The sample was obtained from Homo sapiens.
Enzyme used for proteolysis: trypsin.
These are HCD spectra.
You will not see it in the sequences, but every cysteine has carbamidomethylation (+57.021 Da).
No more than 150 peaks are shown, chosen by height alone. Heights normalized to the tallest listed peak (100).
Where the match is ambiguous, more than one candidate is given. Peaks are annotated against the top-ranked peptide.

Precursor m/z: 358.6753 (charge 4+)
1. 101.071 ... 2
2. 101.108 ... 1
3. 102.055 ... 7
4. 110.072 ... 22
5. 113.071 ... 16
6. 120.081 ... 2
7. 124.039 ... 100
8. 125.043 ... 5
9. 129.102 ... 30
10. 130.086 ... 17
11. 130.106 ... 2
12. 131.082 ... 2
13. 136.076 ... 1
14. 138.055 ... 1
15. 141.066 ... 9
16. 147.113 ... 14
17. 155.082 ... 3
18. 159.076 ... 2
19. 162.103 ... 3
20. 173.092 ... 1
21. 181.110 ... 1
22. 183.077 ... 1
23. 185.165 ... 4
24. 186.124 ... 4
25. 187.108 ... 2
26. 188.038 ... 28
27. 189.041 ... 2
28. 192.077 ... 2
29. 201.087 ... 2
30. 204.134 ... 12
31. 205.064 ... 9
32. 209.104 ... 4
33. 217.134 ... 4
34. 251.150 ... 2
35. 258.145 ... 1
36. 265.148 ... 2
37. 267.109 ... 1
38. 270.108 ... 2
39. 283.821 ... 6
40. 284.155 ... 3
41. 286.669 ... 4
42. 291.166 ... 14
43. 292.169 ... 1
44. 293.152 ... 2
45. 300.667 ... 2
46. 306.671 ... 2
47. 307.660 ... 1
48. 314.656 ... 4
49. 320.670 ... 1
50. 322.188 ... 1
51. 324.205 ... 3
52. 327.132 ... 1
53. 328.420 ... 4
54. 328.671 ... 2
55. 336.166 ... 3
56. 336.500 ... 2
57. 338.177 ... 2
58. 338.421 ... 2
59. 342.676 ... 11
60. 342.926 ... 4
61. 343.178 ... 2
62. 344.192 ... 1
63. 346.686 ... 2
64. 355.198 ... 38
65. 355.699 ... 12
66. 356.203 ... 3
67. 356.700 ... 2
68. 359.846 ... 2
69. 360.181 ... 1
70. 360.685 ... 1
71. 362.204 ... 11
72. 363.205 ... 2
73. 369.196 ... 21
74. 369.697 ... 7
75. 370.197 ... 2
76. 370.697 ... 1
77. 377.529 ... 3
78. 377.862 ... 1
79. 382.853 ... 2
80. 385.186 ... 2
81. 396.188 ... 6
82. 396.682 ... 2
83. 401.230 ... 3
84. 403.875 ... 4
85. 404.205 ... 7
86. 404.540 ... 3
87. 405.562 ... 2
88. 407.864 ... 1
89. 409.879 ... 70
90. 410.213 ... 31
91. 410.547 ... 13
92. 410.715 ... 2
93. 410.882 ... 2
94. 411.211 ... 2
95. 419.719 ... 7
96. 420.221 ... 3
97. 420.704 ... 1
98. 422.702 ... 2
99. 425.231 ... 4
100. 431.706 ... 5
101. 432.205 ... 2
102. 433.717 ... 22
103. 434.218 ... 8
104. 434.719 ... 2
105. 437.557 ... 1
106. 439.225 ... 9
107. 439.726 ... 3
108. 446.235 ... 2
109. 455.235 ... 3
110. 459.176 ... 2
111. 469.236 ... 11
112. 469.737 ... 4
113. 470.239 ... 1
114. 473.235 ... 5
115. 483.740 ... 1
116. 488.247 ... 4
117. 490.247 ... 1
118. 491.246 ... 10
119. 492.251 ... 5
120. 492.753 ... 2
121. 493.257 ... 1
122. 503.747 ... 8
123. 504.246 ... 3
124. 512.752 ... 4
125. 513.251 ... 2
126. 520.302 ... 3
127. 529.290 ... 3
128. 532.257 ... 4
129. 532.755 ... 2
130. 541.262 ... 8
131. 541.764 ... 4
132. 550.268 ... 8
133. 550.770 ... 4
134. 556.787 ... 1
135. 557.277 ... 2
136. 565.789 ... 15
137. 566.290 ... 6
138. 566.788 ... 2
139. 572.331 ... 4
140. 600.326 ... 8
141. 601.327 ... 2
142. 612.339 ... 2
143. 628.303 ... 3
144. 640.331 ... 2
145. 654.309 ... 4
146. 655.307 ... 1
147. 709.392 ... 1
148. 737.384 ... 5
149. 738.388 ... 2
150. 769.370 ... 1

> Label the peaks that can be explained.
147.113 → y1 +K
204.134 → y2 +G
291.166 → y3 +S
362.204 → y4 +A
491.246 → y5 +E
628.303 → y6 +H
314.656 → y6^2
565.789 → y10^2
377.529 → y10^3
409.879 → y11^3 +P
307.660 → y11^4
205.064 → b2 +GM(+15.99)
129.102 → y1-H2O
130.086 → y1-NH3
186.124 → y2-H2O
187.108 → y2-NH3
344.192 → y4-H2O
173.092 → y4-NH3^2
473.235 → y5-H2O
483.740 → y9-NH3^2
556.787 → y10-H2O^2
557.277 → y10-NH3^2
141.066 → b2-CH4SO
385.186 → b4-CH4SO
342.676 → p-CH4SO^4
356.203 → int RQA
401.230 → int PFR
529.290 → int PFRQ
600.326 → int PFRQA
737.384 → int PFRQAH
101.071 → immonium Q
101.108 → immonium K
102.055 → immonium E
110.072 → immonium H
120.081 → immonium F
130.106 → y1-H2O isotope
292.169 → y3 isotope
342.926 → p-CH4SO^4 isotope
343.178 → p-CH4SO^4 2nd isotope
363.205 → y4 isotope
377.862 → y10^3 isotope
410.213 → y11^3 isotope
410.547 → y11^3 2nd isotope
410.882 → y11^3 3rd isotope
492.251 → y5 isotope
493.257 → y5 2nd isotope
566.290 → y10^2 isotope
566.788 → y10^2 2nd isotope
601.327 → int PFRQA isotope
738.388 → int PFRQAH isotope

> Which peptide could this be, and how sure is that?
- GM(+15.99)PFRQAHEASGK | 99%